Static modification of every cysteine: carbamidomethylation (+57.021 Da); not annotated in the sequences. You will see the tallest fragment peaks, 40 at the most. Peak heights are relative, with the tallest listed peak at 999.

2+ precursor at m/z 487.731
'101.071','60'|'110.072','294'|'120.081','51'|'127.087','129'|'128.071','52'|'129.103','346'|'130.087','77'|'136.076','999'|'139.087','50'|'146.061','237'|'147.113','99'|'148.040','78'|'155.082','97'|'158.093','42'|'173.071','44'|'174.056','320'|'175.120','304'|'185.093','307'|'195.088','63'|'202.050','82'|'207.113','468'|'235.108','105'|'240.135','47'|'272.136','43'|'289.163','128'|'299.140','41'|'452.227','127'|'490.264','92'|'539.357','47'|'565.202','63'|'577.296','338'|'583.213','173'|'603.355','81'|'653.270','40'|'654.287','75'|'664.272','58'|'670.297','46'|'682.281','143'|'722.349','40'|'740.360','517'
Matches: {"AYYSTVDR": 0.98}
Mods: none | Molecular formula: C43H63N11O15 | Calculated mass: 973.4505 Da | Intensity explained: 46% | Protein's organism: Mus musculus
Matched peaks: 136.076 imm Y, 158.093 y1-NH3, 175.120 y1, 207.113 a2, 235.108 b2, 272.136 y2-H2O, 490.264 y4, 577.296 y5, 722.349 y6-H2O, 740.360 y6

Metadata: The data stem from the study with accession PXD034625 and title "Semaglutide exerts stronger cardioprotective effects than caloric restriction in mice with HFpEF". Sample from Mus musculus. Sample details: material: blood plasma. The proteins underwent trypsin digestion. Fragmented by HCD.